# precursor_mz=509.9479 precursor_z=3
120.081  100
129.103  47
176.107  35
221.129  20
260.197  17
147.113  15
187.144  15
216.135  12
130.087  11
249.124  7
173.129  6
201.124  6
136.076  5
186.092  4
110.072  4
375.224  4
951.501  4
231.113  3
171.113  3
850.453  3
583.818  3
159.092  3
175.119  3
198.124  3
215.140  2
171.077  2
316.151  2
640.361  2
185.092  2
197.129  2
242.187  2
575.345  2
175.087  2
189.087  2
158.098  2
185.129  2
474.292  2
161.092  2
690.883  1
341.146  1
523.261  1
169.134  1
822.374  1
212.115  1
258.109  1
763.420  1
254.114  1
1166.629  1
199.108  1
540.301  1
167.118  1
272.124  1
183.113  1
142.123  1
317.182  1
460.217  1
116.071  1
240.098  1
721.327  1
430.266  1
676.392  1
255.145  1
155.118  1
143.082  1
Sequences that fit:
#1 FTISKTSSTTVDLK (prob. 0.99)
Elemental formula: C67H114N16O24
Precursor mass error: +1.8 ppm
Matched intensity: 78%
Bonds covered: 13 of 13
Observed mass: 1526.822 Da
Residues the ladder does not order: none
Peaks accounted for: Imm-F at 120.08; y1-H2O at 129.10; y1-NH3 at 130.09; y1 at 147.11; internal TS-CO at 161.09; internal TS-H2O at 171.08; internal IS-CO at 173.13; internal IS-H2O at 183.11; internal TI-CO at 187.14; internal TS at 189.09; internal TI-H2O at 197.13; internal SK-H2O at 198.12; internal IS at 201.12; internal TI at 215.14; internal SK at 216.14; a2 at 221.13; b2-H2O at 231.11; y2-H2O at 242.19; b2 at 249.12; y2 at 260.20; internal TVD at 316.15; internal SKT at 317.18; y3 at 375.22; internal TISK at 430.27; y4 at 474.29; y10²⁺ at 540.30; y5 at 575.35; y11²⁺ at 583.82; y12²⁺ at 640.36; y6 at 676.39; y13²⁺ at 690.88; y7 at 763.42; y8 at 850.45; y9 at 951.50; y11 at 1166.63

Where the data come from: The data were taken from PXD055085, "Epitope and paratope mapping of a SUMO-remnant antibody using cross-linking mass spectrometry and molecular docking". The origin of the sample is Oryctolagus sp. 'Rabbit_OD'. Sample conditions: material: purified SUMO-remnant antibody; dose: 1 µg antibody; extract: trypsin digest. The digesting enzyme was trypsin. How were the ions fragmented? By HCD.